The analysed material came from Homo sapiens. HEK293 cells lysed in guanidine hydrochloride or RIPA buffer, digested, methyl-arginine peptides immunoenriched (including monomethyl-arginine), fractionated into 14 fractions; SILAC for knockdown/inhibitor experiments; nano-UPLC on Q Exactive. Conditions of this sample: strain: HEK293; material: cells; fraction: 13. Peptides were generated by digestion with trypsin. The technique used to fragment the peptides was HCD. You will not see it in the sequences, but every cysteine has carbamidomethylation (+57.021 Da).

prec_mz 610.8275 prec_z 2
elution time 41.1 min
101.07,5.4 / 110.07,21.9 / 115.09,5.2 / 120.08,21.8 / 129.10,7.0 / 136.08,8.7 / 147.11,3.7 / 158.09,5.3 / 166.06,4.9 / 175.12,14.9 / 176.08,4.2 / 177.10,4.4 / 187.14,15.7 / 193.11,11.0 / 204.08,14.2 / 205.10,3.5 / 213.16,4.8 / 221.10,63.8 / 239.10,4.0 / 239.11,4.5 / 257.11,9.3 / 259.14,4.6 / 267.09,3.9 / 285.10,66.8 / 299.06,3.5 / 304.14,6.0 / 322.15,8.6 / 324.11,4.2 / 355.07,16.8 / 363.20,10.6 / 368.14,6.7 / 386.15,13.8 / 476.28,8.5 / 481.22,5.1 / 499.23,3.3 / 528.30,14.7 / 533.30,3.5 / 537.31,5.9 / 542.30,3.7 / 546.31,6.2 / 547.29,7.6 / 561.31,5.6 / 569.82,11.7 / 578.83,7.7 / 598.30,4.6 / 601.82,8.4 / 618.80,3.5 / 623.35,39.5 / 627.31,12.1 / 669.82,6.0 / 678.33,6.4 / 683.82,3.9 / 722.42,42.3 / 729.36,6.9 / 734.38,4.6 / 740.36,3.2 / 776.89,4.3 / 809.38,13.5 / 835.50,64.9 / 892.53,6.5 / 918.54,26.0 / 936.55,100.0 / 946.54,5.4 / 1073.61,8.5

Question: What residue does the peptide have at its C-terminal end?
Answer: R (arginine).

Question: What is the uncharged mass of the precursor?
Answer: Using (m/z − 1.00728) × 2, the mass is 1219.640 Da.

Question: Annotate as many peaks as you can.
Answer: {"H immonium": 110.07, "F immonium": 120.08, "y1-NH3": 158.09, "y1": 175.12, "internal LV": 213.16, "b2-CH4SO": 221.10, "internal HT": 239.11, "a2": 257.11, "y2-NH3": 259.14, "b2-H2O": 267.09, "b2": 285.10, "b3-CH4SO": 322.15, "y3": 363.20, "b3-H2O": 368.14, "b3": 386.15, "y4": 476.28, "b4-H2O": 481.22, "b4": 499.23, "y9-H2O^2": 528.30, "y9^2": 537.31, "precursor-CH4SO^2": 578.83, "b5": 598.30, "precursor-H2O^2": 601.82, "y5": 623.35, "y6": 722.42, "y7": 835.50, "y8-H2O": 918.54, "y8": 936.55, "y9": 1073.61}

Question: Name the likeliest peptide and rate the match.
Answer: M(+15.99)HTLVFLSTR
Assignment confidence: 0.99
Lower-ranked matches: -

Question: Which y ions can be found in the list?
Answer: y1, y3, y4, y5, y6, y7, y8 and y9.